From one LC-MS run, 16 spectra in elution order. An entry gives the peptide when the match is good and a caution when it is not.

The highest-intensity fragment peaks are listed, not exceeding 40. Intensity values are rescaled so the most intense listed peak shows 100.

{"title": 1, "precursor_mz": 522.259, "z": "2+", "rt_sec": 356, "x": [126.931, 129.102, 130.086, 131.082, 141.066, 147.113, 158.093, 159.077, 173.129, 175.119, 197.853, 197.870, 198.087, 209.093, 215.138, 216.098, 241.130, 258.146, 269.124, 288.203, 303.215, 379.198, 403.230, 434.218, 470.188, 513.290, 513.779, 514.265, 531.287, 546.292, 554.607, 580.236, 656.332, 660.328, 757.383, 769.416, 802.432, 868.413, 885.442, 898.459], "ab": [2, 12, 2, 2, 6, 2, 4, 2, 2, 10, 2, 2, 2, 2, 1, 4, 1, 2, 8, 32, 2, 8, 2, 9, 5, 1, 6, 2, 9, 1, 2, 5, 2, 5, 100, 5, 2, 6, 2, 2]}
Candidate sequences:
- ASQPEQDIR, confident
Formula: C42H70N14O17
Protein: Fibrinogen C-terminal domain-containing protein (AWC38_SpisGene18780, A0A2B4RJB8)
Order not fixed by the main ion series: A1-S2
Annotation: {"757.383": "y6+", "288.203": "y2+", "175.119": "y1+", "531.287": "y4+", "434.218": "y7-H2O++", "269.124": "b3-H2O+", "379.198": "y6++", "141.066": "b2-H2O+", "868.413": "y7-NH3+", "470.188": "int(PEQD)", "660.328": "y5+", "158.093": "y1-NH3+", "216.098": "int(SQ)", "159.077": "b2+", "885.442": "y7+", "403.230": "y3+", "131.082": "a2+", "198.087": "int(SQ-H2O)", "514.265": "y4-NH3+"}

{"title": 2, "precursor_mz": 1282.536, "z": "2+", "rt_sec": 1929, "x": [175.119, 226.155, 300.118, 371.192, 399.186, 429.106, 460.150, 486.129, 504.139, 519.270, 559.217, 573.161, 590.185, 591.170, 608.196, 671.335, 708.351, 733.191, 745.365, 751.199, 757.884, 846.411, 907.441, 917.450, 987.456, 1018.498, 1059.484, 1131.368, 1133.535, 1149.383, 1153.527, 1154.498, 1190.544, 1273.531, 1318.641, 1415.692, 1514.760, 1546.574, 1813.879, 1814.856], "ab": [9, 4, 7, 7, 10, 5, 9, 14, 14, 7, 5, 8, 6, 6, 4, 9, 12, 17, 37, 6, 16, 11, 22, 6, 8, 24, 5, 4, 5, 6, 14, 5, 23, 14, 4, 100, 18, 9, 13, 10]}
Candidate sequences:
- C(pyrocam)DSTGSC(cam)PSDVPKGDTATPEC(cam)ALR, leaning
Annotation: {"1415.692": "y13+", "745.365": "y6+", "1018.498": "y9+", "1190.544": "y11+", "907.441": "y17++", "1514.760": "y14+", "733.191": "b7-H2O+", "757.884": "y14++", "1153.527": "y22++", "486.129": "b5-H2O+", "1273.531": "precursor-H2O++", "504.139": "b5+", "1813.879": "y17+", "708.351": "y13++", "846.411": "y7+", "399.186": "int(PSDV)", "460.150": "int(C(cam)PSD)", "175.119": "y1+", "1546.574": "b15+", "573.161": "b6-H2O+", "987.456": "y18++", "519.270": "y4+", "371.192": "int(TATP)", "300.118": "int(PSD)", "591.170": "b6+", "751.199": "b7+", "1149.383": "b11+", "917.450": "y8+", "429.106": "b4-H2O+", "1059.484": "y20++", "1318.641": "y12+", "226.155": "int(PK)", "1131.368": "b11-H2O+"}

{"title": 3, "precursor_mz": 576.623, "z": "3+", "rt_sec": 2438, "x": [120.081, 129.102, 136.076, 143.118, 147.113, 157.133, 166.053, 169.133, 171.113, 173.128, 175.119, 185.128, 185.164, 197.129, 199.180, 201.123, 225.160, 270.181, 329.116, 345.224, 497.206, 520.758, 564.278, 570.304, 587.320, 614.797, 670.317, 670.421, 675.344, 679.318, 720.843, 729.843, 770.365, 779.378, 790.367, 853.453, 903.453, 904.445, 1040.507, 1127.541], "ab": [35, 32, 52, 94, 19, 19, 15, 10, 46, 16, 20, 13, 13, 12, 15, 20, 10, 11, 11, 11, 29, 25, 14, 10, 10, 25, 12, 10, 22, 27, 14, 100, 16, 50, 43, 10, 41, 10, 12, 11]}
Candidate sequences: no confident match

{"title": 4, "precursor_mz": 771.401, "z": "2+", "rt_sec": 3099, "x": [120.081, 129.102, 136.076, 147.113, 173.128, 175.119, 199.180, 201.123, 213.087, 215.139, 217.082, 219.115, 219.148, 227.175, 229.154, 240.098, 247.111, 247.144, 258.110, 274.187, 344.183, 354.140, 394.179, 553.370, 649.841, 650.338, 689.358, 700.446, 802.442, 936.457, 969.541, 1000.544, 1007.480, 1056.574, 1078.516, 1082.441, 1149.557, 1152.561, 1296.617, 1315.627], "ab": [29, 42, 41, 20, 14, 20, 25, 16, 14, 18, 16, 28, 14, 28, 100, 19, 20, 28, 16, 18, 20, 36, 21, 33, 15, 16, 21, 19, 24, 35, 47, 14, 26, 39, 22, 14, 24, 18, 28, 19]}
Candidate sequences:
- EQNISPGDFPPVLK with an M+1 precursor, fairly confident
Formula: C70H109N17O22
Protein: EH domain-containing protein 1 (EHD1, A0A2B4RZW1)
Order not fixed by the main ion series: E1-Q2, N3-I4, P6-D8, P10-L13
Annotation: {"969.541": "y9+", "129.102": "y1-H2O+", "1056.574": "y10+", "354.140": "b3-H2O+", "553.370": "y5+", "120.081": "immonium F", "147.113": "y1+", "700.446": "y6+", "240.098": "b2-H2O+", "258.110": "b2+"}

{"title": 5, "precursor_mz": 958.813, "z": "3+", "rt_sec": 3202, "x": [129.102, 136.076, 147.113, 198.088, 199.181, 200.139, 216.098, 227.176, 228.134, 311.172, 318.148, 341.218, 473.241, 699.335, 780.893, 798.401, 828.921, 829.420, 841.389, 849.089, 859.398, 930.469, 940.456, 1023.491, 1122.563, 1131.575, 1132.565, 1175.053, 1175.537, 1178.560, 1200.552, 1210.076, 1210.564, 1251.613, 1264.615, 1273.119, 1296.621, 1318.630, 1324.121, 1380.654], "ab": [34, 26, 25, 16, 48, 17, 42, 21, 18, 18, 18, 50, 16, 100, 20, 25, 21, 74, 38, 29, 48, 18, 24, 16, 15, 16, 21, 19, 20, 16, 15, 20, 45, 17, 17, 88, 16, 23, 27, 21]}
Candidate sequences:
- LINLAEDDM(ox)TKYKAETTEVTTEN(deam)VK with an M+1 precursor, doubtful
- NTLPSSETVKQELQPDEFPDRSEVK with an M+1 precursor, doubtful
Annotation for the first candidate: {"341.218": "b3+", "199.181": "a2+", "1210.564": "y21++", "129.102": "y1-H2O+", "1324.121": "y23++", "136.076": "immonium Y", "798.401": "y14-H2O++", "147.113": "y1+", "1380.654": "y24++", "227.176": "b2+", "1175.053": "y20++", "1251.613": "y11+", "1178.560": "y21-CH4SO++", "1122.563": "y10+"}

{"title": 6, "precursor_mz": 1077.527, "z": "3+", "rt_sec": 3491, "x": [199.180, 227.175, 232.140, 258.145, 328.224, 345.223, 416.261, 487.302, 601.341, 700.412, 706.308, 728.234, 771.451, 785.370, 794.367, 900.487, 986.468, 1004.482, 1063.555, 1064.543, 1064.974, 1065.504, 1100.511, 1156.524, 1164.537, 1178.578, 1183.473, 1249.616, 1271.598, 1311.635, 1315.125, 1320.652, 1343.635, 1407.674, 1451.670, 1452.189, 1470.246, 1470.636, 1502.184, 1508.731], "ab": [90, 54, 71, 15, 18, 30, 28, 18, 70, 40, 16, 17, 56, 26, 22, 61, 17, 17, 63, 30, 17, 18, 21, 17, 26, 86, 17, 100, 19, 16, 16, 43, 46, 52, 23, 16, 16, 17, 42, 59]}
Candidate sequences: no peptide assigned

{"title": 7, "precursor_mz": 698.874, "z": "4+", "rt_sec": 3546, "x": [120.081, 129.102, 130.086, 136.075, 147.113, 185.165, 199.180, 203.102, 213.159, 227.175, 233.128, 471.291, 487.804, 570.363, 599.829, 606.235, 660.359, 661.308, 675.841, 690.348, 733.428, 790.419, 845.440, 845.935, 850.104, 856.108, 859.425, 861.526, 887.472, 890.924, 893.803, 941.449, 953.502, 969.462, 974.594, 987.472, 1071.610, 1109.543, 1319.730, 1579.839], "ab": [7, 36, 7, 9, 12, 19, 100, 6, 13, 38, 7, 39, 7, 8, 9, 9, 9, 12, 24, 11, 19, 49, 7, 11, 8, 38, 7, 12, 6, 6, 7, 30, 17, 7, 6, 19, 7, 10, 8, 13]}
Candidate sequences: unknown

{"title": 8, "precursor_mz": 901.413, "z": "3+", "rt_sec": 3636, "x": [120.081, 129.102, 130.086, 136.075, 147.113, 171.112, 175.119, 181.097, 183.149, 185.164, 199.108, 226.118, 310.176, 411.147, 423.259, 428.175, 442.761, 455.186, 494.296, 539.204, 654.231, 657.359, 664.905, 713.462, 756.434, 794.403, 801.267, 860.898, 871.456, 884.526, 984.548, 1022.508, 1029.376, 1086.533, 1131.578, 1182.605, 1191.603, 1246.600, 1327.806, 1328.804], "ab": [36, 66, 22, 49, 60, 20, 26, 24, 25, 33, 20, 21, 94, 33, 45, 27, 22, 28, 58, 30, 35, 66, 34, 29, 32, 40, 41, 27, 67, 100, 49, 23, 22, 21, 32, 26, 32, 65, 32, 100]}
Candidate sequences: unidentified

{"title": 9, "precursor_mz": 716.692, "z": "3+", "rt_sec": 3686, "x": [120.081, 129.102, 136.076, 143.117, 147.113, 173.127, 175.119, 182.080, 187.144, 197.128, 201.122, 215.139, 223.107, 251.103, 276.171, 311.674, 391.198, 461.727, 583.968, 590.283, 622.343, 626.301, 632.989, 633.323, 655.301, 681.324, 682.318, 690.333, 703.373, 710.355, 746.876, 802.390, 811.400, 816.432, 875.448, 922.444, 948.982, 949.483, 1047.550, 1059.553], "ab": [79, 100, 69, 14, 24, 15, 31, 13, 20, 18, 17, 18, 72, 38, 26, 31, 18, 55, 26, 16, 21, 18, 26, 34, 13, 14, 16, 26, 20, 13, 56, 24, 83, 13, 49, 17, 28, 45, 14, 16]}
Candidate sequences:
- SYFKELQTLDGGADSGFRR with an M+1 precursor, confident
Formula: C94H143N27O31
Order not fixed by the main ion series: S1-Y2, T8-D10, G11-D14, S15-R18
Annotation: {"811.400": "y15++", "120.081": "immonium F", "223.107": "a2+", "136.076": "immonium Y", "746.876": "y14++", "461.727": "y9++", "875.448": "y16++", "949.483": "y17++ isotope", "251.103": "b2+", "633.323": "y17+++ isotope", "311.674": "y5++", "175.119": "y1+", "948.982": "y17++", "690.333": "y13++", "583.968": "y16+++", "632.989": "y17+++", "276.171": "int(FK)", "802.390": "y15-H2O++", "622.343": "y5+", "187.144": "int(TL-CO)", "626.301": "y12++", "215.139": "int(TL)", "197.128": "int(TL-H2O)", "922.444": "y9+", "681.324": "y13-H2O++", "655.301": "b5+", "710.355": "precursor-H2O+++"}

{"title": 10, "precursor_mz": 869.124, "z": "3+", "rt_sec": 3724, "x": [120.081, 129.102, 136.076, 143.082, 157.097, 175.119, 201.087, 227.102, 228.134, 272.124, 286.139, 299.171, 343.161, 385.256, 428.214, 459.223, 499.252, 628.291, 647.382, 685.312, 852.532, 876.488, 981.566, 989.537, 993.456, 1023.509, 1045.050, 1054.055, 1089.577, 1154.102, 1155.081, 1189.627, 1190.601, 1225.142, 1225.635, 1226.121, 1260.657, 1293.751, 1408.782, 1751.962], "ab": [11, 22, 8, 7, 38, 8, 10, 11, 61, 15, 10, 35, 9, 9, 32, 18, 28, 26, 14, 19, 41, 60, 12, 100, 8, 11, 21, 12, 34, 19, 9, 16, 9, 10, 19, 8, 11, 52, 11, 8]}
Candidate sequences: no peptide assigned

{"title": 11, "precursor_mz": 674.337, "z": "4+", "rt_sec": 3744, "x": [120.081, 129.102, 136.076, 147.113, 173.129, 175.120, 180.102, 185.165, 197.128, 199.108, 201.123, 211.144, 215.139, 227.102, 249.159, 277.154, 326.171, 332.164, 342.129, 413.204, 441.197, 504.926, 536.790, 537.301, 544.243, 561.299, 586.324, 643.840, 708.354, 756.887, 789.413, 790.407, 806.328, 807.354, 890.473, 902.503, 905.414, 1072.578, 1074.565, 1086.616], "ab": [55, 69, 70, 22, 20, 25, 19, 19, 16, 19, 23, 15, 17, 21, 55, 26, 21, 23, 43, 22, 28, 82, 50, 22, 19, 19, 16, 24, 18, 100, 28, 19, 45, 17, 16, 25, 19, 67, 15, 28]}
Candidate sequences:
- IYPLDAM(ox)FDVPEDVPDDIKSNKR with an M+1 precursor, fairly confident
Formula: C119H185N29O40S
Order not fixed by the main ion series: I1-Y2, P3-V10, P15-D17, I18-K22
Annotation: {"756.887": "y13++", "504.926": "y13+++", "136.076": "immonium Y", "1072.578": "y9+", "249.159": "y6+++", "120.081": "immonium F", "536.790": "y9++", "342.129": "int(PED)", "441.197": "int(DVPE)", "277.154": "b2+", "175.120": "y1+", "643.840": "y11++", "227.102": "int(PE)", "326.171": "int(PLD)", "544.243": "int(PLDAM(ox))", "199.108": "int(PE-CO)", "708.354": "y12++", "197.128": "int(VP)", "586.324": "y10++", "211.144": "int(PL)"}

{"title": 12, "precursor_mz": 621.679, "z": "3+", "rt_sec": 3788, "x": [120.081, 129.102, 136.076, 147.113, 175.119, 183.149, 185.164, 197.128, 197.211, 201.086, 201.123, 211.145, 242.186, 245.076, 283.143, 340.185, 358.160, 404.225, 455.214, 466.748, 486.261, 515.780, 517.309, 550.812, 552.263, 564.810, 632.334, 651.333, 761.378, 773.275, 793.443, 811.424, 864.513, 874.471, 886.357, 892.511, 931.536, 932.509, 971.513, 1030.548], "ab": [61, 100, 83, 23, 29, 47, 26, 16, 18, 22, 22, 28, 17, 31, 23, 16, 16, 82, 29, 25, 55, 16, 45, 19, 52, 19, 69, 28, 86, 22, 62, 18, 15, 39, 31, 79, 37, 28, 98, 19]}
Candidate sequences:
- KLPPLEDVPLEDIGATR, confident
Formula: C83H139N21O27
Order not fixed by the main ion series: K1-L2, P3-D7, P9-L10, G14-T16
Annotation: {"971.513": "y9+", "761.378": "y7+", "404.225": "y4+", "892.511": "b8+", "632.334": "y6+", "793.443": "b7+", "486.261": "y9++", "552.263": "int(PPLED)", "183.149": "int(LP-CO)", "517.309": "y5+", "245.076": "int(ED)", "175.119": "y1+", "455.214": "int(PLED)", "211.145": "int(LP)", "651.333": "int(PPLEDV)", "811.424": "y15++", "242.186": "b2+", "197.128": "int(VP)", "340.185": "int(PLE)", "358.160": "int(LED)", "864.513": "a8+"}

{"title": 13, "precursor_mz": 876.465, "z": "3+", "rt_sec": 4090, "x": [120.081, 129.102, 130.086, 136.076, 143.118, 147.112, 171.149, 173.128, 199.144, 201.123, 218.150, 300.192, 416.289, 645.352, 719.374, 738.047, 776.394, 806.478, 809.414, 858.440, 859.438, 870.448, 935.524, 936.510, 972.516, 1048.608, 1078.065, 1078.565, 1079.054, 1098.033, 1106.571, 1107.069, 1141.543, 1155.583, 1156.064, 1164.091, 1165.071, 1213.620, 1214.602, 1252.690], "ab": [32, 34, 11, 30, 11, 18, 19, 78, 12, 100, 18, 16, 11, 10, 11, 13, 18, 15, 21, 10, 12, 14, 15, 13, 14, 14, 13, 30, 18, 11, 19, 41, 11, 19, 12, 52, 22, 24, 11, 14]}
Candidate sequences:
- SLVN(deam)GPDAEKAYQGFLEFKDVVAK with an M+1 precursor, leaning
- SLVNGPDAEKAYQ(deam)GFLEFKDVVAK with an M+1 precursor, doubtful
Annotation for the first candidate: {"201.123": "b2+", "173.128": "a2+", "1164.091": "y21++", "1107.069": "y20++ isotope", "129.102": "y1-H2O+", "120.081": "immonium F", "1078.565": "y19++ isotope", "136.076": "immonium Y", "1213.620": "y22++", "809.414": "y22+++", "1155.583": "b21++", "1106.571": "y20++", "171.149": "int(VV-CO)", "147.112": "y1+", "218.150": "y2+", "776.394": "y21+++", "300.192": "b3+", "935.524": "y8+", "806.478": "y7+", "1048.608": "y9+", "870.448": "precursor-NH3+++", "1252.690": "y11+", "1078.065": "y19++", "936.510": "y16++", "199.144": "int(VV)", "130.086": "y1-NH3+", "416.289": "y4+", "1098.033": "y20-NH3++"}

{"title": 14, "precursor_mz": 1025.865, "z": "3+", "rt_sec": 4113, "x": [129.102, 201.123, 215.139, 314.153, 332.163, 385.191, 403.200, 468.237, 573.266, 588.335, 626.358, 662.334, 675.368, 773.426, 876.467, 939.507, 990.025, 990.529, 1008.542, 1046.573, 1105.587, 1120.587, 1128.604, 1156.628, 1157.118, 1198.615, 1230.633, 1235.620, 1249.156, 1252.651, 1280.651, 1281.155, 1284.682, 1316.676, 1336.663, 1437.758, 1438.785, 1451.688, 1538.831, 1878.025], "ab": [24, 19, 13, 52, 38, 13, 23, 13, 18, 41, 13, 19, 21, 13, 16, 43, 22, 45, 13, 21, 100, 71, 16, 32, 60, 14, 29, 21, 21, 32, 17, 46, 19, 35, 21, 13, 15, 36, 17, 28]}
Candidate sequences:
- ISMLATM(ox)GYITPEITGKFPGYLSP(ox)SAGLK, leaning
Annotation: {"1105.587": "y11+", "314.153": "b3-H2O+", "1281.155": "y24++ isotope", "990.529": "y10-H2O+", "939.507": "y18++", "588.335": "y6+", "332.163": "b3+", "1252.651": "y12+", "1156.628": "y22++", "1878.025": "y18+", "129.102": "y1-H2O+", "403.200": "int(SMLA)", "990.025": "y19++", "1235.620": "y12-NH3+", "675.368": "y7+", "1046.573": "y20++", "201.123": "b2+", "1280.651": "y24++", "1538.831": "y15+", "1437.758": "y14+", "215.139": "int(IT)", "1008.542": "y10+"}

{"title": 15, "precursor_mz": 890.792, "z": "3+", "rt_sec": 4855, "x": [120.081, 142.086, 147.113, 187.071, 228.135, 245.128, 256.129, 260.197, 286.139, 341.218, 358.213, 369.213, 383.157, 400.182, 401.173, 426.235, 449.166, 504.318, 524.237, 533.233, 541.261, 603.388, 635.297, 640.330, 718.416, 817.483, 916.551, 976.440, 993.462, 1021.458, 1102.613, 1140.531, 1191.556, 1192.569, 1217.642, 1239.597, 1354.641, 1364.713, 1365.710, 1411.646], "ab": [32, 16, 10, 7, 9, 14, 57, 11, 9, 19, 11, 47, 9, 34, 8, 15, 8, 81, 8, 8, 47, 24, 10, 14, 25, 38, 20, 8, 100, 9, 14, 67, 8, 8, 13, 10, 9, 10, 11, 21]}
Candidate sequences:
- STGSFAVENQLGIFDGEVVDVPFLK with an M+2 precursor, confident
Formula: C122H186N28O39
Order not fixed by the main ion series: S1-Q10, L11-G12, G16-E17, P22-F23
Annotation: {"993.462": "a10+", "504.318": "y4+", "817.483": "y7+", "120.081": "immonium F", "718.416": "y6+", "603.388": "y5+", "916.551": "y8+", "1102.613": "y10+", "1217.642": "y11+", "260.197": "y2+", "1365.710": "y12+ isotope", "358.213": "int(PFL)", "1364.713": "y12+", "147.113": "y1+", "286.139": "int(GEV)", "1021.458": "b10+", "449.166": "int(FDGE)", "533.233": "b6-H2O+", "1192.569": "b12+ isotope", "1191.556": "b12+"}

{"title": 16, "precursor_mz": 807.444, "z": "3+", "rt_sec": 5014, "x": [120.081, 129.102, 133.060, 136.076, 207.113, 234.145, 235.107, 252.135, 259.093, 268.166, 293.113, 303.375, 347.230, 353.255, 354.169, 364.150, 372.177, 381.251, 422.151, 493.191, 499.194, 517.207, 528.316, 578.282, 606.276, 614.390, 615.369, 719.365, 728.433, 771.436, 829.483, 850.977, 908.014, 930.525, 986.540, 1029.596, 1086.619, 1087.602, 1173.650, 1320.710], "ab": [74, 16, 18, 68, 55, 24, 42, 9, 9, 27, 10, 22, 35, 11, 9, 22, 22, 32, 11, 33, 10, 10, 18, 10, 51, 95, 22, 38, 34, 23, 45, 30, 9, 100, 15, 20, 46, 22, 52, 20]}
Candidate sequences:
- AYEELLPLGLFSGVTTNPGILSK with an M+1 precursor, confident
Formula: C112H179N25O34
Order not fixed by the main ion series: A1-Y2, P7-L10, P18-I20, S22-K23
Annotation: {"930.525": "y9+", "614.390": "y6+", "120.081": "immonium F", "136.076": "immonium Y", "207.113": "a2+", "1173.650": "y12+", "606.276": "b5+", "1086.619": "y11+", "829.483": "y8+", "235.107": "b2+", "719.365": "b6+", "347.230": "y3+", "728.433": "y7+", "493.191": "b4+", "381.251": "int(LPLG)", "850.977": "y17++", "268.166": "int(PLG)", "234.145": "y2+", "372.177": "int(EEL)", "364.150": "b3+", "1029.596": "y10+", "1320.710": "y13+", "528.316": "int(PLGLF)", "129.102": "y1-H2O+", "293.113": "int(YE)", "578.282": "a5+", "259.093": "int(EE)", "354.169": "int(EEL-H2O)"}

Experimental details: The sample was digested using trypsin. Fragmentation by HCD.